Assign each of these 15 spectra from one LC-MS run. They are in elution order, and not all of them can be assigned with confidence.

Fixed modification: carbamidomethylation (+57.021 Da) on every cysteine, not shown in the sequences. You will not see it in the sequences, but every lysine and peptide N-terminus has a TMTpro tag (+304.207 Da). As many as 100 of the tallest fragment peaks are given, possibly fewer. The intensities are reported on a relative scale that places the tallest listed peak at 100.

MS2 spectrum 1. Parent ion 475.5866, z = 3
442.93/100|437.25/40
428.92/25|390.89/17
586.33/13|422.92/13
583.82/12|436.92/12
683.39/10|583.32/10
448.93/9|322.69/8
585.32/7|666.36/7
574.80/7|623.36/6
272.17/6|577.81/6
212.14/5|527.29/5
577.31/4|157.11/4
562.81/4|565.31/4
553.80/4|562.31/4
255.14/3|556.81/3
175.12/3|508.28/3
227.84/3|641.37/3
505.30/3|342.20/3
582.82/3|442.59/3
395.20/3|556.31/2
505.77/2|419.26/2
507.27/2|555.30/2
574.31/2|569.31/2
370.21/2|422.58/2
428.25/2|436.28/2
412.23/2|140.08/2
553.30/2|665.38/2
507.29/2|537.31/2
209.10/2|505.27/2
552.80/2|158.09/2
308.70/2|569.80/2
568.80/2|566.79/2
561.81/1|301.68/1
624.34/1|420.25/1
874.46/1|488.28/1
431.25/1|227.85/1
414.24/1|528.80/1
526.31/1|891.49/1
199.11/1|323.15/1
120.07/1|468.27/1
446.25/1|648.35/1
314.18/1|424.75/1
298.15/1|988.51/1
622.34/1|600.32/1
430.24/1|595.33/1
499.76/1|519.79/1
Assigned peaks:
m/z 175.12: y1 +R
m/z 272.17: y2 +P
m/z 683.39: y6
m/z 342.20: y6^2
m/z 420.25: y7^2 +R
m/z 419.26: b1 +N
m/z 157.11: y1-18
m/z 158.09: y1-17
m/z 255.14: y2-17
m/z 468.27: y4-17
m/z 569.31: y5-17
m/z 665.38: y6-18
m/z 666.36: y6-17
m/z 488.28: b2-98
m/z 322.69: b3-98^2
m/z 442.93: precursor-98^3
m/z 412.23: RPTG internal
Match: NS[+79.9663]RPTGRPR, medium, 75%

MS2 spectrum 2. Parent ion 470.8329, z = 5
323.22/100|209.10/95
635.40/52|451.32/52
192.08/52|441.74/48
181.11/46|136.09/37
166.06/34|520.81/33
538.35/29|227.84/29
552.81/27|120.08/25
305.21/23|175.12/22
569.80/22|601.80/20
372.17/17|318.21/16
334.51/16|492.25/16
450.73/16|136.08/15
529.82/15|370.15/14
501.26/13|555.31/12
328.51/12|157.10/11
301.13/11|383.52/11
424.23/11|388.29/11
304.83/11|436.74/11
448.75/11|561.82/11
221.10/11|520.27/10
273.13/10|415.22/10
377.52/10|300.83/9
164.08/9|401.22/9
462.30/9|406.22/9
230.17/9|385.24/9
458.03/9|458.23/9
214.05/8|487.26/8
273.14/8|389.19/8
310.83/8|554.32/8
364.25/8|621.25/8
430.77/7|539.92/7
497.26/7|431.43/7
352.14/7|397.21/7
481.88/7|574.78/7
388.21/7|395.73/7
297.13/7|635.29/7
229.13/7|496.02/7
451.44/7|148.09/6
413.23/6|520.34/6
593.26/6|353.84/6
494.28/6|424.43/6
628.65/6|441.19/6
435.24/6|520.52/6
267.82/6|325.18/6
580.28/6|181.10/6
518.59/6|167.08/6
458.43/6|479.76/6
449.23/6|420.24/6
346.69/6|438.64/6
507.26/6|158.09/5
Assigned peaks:
m/z 451.32: y1 +K
m/z 538.35: y2 +S
m/z 635.40: y3 +P
m/z 318.21: y3^2
m/z 479.76: y5^2 +RS[+79.9663]
m/z 601.80: y7^2 +PM[+15.9949]
m/z 450.73: b5^2
m/z 300.83: b5^3
m/z 501.26: b6^2 +T
m/z 334.51: b6^3
m/z 574.78: b7^2 +M[+15.9949]
m/z 383.52: b7^3
m/z 520.34: y2-18
m/z 430.77: y5-98^2
m/z 552.81: y7-98^2
m/z 569.80: y7-64^2
m/z 492.25: b6-18^2
m/z 458.03: precursor-64^5
m/z 136.08: Imm-Y
m/z 305.21: cleaved tag
m/z 458.23: precursor-64^5 13C
m/z 458.43: precursor-64^5 13C2
Match: AHYSHTM[+15.9949]PM[+15.9949]RS[+79.9663]PSK, low, 45%

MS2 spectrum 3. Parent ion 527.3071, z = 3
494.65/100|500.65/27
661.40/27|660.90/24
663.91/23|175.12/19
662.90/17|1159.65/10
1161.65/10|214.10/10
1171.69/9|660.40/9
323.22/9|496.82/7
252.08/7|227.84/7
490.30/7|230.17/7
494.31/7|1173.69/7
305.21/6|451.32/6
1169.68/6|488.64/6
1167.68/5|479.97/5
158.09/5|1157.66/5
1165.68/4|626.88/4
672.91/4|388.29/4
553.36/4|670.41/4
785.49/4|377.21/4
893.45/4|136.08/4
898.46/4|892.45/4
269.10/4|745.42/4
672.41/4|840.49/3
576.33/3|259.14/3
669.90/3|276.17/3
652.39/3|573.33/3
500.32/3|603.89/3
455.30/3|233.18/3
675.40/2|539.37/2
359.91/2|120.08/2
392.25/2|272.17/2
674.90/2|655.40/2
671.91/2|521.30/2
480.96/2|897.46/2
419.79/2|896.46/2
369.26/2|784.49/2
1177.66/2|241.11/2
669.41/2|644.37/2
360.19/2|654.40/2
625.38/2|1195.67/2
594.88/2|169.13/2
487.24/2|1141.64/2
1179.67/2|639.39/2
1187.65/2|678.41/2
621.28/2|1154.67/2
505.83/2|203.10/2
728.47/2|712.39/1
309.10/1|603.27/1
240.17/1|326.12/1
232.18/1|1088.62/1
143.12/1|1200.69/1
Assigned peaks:
m/z 175.12: y1 +R
m/z 276.17: y2 +T
m/z 377.21: y3 +T
m/z 490.30: y4 +I
m/z 369.26: b1^2 +K
m/z 419.79: b2^2 +T
m/z 455.30: b3^2 +A
m/z 158.09: y1-17
m/z 259.14: y2-17
m/z 360.19: y3-17
m/z 573.33: y5-98
m/z 644.37: y6-98
m/z 745.42: y7-98
m/z 496.82: b4-98^2
m/z 553.36: b5-98^2
m/z 603.89: b6-98^2
m/z 494.65: precursor-98^3
m/z 521.30: precursor-18^3
m/z 305.21: cleaved tag
Match: KTAT[+79.9663]ITTR, high, 98%
Monoisotopic mass: 1578.8992 Da
Bonds covered: 7 of 7
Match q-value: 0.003
Protein: E3 ubiquitin-protein ligase UBR4 (UBR4, Q5T4S7)
Taxon: Homo sapiens

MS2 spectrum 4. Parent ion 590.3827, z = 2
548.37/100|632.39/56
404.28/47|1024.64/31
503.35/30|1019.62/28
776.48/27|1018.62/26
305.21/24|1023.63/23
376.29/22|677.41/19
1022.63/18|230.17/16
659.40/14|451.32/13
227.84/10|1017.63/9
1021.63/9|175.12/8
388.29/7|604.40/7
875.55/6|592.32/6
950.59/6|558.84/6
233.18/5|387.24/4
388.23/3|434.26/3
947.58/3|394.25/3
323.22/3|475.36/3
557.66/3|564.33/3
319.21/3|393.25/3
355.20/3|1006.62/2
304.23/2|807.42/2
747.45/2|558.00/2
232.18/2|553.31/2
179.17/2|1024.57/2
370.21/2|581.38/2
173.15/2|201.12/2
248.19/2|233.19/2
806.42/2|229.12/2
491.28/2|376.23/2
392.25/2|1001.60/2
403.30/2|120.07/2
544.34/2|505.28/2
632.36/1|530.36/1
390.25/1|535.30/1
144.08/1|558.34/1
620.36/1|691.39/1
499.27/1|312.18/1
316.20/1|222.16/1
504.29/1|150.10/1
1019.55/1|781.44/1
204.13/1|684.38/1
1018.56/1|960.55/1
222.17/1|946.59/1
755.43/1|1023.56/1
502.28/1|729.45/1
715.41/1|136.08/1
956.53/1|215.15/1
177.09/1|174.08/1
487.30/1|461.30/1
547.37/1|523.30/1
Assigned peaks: no ion series assigned
Match: none found

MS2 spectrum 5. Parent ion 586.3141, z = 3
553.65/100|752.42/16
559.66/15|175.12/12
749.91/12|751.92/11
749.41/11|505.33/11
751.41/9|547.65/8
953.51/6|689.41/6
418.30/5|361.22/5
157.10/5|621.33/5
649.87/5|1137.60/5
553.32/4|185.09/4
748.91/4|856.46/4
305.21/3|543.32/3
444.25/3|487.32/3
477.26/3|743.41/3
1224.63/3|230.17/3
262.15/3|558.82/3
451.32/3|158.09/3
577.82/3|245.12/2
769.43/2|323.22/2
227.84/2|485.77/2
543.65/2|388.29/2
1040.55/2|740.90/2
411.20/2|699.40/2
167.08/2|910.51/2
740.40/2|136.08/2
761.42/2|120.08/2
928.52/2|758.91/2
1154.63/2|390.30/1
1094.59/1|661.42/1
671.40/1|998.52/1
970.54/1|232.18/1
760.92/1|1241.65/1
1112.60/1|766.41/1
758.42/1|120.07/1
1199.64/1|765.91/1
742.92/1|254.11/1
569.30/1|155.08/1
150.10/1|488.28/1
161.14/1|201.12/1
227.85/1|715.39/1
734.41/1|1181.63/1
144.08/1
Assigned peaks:
m/z 175.12: y1 +R
m/z 262.15: y2 +S
m/z 361.22: y3 +V
m/z 418.30: b1 +L
m/z 505.33: b2 +S
m/z 689.41: b4 +PS
m/z 558.82: b8^2
m/z 158.09: y1-17
m/z 245.12: y2-17
m/z 444.25: y4-98
m/z 543.32: y5-98
m/z 970.54: y9-98
m/z 485.77: y9-98^2
m/z 1154.63: y11-98
m/z 577.82: y11-98^2
m/z 1241.65: y12-98
m/z 621.33: y12-98^2
m/z 487.32: b2-18
m/z 671.40: b4-18
m/z 649.87: b10-98^2
m/z 699.40: b11-98^2
m/z 742.92: b12-98^2
m/z 390.30: a1
m/z 661.42: a4
m/z 553.65: precursor-98^3
m/z 157.10: SP-28 internal
m/z 167.08: SP-18 internal
m/z 185.09: SP internal
m/z 305.21: cleaved tag
Match: LSPSPSSRVT[+79.9663]VSR, fairly high, 95%
Monoisotopic mass: 1755.9205 Da
Bonds covered: 7 of 12
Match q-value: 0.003

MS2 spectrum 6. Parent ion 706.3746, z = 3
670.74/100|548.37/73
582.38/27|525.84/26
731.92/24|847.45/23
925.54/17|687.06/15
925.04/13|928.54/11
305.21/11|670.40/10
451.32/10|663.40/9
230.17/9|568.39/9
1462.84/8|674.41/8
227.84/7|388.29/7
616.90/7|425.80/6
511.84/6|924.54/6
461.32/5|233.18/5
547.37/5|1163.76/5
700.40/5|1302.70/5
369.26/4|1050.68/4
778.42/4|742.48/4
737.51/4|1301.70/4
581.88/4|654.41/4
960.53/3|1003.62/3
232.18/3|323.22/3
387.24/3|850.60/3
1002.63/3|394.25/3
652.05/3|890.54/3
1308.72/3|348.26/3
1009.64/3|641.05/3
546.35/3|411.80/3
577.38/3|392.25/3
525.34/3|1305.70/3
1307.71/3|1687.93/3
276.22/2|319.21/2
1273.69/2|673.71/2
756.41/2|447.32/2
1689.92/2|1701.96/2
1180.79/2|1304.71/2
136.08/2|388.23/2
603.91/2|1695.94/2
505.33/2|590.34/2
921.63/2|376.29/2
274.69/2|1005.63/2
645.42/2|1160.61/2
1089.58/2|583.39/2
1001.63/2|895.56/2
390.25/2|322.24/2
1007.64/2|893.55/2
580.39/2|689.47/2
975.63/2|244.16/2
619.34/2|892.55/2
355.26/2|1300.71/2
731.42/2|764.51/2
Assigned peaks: no ion series assigned
Match: no reliable match

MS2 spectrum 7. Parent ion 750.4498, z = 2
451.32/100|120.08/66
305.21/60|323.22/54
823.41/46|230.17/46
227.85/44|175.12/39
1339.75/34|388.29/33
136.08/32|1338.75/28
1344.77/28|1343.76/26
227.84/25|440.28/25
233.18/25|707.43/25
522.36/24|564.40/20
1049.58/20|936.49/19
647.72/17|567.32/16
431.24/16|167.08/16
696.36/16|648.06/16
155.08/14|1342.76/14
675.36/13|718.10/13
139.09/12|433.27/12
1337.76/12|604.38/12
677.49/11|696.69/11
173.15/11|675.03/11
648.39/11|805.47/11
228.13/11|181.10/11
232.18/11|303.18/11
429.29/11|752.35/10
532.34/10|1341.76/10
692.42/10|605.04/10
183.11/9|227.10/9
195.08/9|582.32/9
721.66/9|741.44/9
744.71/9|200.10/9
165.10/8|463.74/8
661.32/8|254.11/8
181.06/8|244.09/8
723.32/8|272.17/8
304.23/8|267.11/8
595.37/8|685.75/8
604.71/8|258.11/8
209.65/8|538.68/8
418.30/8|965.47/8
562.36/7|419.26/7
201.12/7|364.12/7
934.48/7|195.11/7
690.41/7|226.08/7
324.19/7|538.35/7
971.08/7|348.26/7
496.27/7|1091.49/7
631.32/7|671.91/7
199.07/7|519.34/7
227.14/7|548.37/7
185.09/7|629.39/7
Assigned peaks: no ion series assigned
Match: no confident match

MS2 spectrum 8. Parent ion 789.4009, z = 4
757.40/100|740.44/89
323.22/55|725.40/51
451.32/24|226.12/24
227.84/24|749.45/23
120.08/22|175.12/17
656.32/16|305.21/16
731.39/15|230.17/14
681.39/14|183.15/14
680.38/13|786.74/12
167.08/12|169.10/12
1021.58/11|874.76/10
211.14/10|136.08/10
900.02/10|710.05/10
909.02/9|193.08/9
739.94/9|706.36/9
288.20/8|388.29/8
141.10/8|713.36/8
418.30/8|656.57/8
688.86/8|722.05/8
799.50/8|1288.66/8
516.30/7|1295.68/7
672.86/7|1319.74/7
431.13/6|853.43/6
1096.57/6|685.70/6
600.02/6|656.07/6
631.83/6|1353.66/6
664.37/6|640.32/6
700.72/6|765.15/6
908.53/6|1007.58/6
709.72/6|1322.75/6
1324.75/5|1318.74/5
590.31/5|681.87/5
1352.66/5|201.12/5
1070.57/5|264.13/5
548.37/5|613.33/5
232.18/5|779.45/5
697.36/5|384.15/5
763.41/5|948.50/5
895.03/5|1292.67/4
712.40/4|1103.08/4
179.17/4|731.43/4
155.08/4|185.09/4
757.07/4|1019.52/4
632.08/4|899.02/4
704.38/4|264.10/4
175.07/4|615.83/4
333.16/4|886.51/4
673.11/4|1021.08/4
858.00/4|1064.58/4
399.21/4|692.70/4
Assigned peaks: no ion series assigned
Match: unassigned

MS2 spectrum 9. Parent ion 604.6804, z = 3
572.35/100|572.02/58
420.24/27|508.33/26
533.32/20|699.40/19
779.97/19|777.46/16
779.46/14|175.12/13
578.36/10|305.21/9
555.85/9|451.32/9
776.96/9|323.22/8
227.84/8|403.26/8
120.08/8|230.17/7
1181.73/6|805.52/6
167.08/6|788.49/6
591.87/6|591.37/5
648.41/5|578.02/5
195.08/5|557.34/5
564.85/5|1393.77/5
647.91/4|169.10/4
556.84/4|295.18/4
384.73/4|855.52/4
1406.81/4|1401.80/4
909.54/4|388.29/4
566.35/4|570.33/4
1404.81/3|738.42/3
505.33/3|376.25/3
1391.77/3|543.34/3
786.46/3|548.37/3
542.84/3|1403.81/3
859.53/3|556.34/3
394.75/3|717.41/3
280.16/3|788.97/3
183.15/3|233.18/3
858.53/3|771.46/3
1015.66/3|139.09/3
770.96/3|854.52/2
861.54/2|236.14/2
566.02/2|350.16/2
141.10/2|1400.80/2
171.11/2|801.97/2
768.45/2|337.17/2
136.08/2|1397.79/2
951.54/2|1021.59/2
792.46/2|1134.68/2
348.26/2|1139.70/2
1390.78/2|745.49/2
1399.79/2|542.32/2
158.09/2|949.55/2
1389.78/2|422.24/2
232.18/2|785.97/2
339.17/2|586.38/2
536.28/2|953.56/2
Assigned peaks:
m/z 175.12: y1 +R
m/z 805.52: y4 +PTK
m/z 403.26: y4^2
m/z 1015.66: y6 +PL
m/z 508.33: y6^2
m/z 420.24: b1 +D
m/z 533.32: b2 +L
m/z 158.09: y1-17
m/z 788.49: y4-17
m/z 394.75: y4-17^2
m/z 542.84: y7-98^2
m/z 1181.73: y8-98
m/z 591.37: y8-98^2
m/z 647.91: y9-98^2
m/z 699.40: b4-98
m/z 909.54: b6-98
m/z 505.33: a2
m/z 572.02: precursor-98^3
m/z 305.21: cleaved tag
m/z 543.34: y7-98^2 13C
m/z 572.35: precursor-98^3 13C
m/z 591.87: y8-98^2 13C
m/z 648.41: y9-98^2 13C
Match: DLPS[+79.9663]PLPTKR, fairly high, 85%
Monoisotopic mass: 1811.0203 Da
Bonds covered: 5 of 9
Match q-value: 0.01
Protein: Cold shock domain-containing protein C2 (CSDC2, Q9Y534)
Taxon: Homo sapiens

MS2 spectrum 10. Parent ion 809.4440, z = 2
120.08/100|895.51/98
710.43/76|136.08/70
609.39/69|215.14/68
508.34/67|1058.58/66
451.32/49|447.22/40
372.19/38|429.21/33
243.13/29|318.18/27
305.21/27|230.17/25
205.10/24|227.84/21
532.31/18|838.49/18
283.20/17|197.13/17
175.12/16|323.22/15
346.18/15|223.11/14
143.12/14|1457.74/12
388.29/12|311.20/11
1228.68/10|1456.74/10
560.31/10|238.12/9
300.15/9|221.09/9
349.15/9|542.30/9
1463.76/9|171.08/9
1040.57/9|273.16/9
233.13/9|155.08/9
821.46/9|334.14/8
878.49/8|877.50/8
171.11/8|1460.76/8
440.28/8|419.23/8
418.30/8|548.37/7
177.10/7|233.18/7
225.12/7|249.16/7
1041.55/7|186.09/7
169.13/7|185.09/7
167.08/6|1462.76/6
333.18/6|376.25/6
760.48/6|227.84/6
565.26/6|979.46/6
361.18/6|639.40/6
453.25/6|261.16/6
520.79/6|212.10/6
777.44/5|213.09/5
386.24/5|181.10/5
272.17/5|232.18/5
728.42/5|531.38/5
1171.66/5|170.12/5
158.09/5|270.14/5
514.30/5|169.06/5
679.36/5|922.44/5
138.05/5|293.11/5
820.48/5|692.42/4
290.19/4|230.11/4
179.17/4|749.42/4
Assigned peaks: no ion series assigned
Match: no confident match

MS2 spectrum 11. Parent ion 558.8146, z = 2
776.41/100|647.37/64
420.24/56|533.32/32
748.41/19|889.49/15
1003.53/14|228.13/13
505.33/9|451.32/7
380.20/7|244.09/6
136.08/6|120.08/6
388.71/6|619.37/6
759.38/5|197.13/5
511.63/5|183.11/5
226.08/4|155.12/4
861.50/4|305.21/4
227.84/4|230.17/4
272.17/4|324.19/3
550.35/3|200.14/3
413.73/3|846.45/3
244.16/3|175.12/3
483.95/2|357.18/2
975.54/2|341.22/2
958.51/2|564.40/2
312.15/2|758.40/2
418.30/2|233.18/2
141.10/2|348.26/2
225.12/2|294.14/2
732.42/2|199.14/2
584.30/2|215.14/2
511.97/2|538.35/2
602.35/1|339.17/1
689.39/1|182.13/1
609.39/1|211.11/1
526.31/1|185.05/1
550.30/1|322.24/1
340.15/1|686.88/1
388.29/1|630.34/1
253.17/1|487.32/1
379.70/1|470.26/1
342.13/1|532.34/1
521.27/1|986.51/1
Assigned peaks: no ion series assigned
Match: no reliable match

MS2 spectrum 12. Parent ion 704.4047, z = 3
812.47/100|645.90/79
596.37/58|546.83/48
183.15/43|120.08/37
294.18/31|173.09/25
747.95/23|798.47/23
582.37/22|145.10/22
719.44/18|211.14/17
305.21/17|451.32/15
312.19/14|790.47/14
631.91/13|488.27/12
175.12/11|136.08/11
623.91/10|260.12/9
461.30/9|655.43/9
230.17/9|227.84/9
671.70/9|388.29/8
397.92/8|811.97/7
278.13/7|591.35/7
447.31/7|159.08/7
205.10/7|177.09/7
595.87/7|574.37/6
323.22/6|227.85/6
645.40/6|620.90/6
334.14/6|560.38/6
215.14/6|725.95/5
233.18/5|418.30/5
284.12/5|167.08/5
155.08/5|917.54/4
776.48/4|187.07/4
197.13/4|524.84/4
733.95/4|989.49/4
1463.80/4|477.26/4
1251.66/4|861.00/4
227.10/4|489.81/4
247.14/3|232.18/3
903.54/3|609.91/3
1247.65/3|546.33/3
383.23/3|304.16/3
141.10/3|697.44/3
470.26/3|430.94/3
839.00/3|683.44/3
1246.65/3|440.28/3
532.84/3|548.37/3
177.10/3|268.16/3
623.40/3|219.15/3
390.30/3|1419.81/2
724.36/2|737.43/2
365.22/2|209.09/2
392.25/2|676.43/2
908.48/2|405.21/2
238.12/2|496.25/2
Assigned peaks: no ion series assigned
Match: no peptide assigned

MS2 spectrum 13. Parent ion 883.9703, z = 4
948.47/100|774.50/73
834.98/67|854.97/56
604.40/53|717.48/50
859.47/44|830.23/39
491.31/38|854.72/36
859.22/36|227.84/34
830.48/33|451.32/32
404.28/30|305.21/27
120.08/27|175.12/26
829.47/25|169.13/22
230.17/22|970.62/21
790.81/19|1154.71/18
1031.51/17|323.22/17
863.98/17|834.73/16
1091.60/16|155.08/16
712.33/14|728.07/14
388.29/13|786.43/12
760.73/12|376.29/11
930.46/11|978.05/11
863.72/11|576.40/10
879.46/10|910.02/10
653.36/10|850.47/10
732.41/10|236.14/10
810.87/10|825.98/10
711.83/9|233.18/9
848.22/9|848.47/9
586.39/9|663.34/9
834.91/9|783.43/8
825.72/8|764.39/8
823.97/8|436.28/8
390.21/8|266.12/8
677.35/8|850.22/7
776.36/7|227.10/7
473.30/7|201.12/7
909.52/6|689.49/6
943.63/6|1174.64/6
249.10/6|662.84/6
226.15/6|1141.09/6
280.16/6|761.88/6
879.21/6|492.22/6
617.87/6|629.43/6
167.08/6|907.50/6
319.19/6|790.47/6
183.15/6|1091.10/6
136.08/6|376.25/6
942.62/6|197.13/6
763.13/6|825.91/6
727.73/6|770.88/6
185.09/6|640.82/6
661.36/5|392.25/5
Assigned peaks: no ion series assigned
Match: no reliable match

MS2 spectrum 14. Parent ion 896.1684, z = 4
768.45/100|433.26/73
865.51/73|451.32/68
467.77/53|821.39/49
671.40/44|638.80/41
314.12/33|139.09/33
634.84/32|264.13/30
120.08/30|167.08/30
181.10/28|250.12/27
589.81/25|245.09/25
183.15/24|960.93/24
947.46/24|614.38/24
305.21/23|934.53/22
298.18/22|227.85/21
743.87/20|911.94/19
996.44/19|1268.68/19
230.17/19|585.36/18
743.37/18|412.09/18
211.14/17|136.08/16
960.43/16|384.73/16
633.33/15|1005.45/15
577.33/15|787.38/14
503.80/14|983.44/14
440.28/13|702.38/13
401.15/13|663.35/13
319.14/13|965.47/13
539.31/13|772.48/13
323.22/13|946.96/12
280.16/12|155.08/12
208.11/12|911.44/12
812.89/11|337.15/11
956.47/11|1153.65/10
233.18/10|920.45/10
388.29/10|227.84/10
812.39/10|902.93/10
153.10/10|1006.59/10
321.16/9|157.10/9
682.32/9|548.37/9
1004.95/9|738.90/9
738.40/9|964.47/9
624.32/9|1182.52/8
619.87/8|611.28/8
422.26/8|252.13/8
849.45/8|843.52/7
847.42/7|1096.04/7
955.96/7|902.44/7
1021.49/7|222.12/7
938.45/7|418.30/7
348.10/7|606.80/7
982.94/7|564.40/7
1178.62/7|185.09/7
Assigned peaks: no ion series assigned
Match: not identified

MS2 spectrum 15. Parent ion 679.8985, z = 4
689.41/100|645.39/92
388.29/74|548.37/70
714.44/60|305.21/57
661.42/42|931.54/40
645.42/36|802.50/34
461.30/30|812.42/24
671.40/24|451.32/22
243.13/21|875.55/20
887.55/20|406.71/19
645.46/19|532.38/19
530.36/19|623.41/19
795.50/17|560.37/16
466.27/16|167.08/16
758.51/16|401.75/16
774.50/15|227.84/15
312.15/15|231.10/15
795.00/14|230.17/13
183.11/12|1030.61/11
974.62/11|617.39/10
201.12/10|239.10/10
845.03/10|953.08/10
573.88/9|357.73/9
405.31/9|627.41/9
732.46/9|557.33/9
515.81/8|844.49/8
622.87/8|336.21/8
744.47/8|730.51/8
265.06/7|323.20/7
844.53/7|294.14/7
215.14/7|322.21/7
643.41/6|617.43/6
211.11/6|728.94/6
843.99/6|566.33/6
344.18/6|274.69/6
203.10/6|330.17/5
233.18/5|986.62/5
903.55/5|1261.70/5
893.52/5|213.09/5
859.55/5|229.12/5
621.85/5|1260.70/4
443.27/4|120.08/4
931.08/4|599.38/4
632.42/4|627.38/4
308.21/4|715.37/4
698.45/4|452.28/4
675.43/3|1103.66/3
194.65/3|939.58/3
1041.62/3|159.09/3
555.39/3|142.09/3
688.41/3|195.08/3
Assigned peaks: no ion series assigned
Match: no confident match

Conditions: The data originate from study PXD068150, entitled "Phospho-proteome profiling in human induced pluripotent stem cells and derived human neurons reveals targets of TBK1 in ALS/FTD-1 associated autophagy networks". The sample was obtained from Homo sapiens. Cell pellets lysed in guanidine HCl, reduced, alkylated, LysC/trypsin digested, TMTpro 18-plex labelled and pooled; TiO2 phosphopeptide enrichment with flow-through kept; high-pH reversed-phase fractionation; Orbitrap LC-MS/MS with HCD MS2. The digesting enzyme was trypsin. Spectra were acquired by HCD fragmentation.